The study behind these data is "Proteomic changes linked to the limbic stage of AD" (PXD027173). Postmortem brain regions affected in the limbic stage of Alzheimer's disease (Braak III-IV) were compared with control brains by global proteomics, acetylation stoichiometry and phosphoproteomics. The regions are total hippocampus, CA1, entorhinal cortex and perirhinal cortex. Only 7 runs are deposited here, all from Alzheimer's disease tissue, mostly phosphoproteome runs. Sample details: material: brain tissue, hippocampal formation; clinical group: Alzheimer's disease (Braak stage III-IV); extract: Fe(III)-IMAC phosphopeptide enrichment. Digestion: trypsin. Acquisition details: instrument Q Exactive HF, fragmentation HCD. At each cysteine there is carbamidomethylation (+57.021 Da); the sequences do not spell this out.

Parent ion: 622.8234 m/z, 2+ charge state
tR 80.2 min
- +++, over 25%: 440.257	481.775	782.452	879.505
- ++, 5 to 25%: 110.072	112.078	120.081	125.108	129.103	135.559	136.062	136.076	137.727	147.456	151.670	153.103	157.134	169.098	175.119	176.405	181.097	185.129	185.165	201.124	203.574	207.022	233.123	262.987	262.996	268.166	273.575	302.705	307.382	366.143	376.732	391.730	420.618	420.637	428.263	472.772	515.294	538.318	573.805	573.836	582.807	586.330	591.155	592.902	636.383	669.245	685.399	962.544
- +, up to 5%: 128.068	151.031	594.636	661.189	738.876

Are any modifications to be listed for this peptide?
Yes. Modification entry: phosphorylation on T3.

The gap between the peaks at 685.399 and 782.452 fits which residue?
The separation is 97.053, consistent with proline (P) at residue mass 97.053.

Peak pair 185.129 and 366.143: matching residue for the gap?
A residue mass of 181.014, that of threonine (T) with phosphorylation, matches the observed gap of 181.014.

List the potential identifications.
1. AIT[Phospho]PPVASPVGR, 0.99

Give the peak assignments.
  157.134 a2
  175.119 y1
  185.129 b2
  268.166 b3-H3PO4
  366.143 b3
  391.730 y8²⁺
  428.263 y4
  440.257 y9²⁺
  481.775 y10-H3PO4²⁺
  515.294 y5
  538.318 y11-H3PO4²⁺
  573.836 p-H3PO4²⁺
  586.330 y6
  685.399 y7
  782.452 y8
  879.505 y9
  962.544 y10-H3PO4

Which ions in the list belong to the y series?
y1, y4, y5, y6, y7, y8 and y9.

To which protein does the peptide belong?
Trafficking protein particle complex subunit 14 (TRAPPC14, Q8WVR3), residues 539 to 550.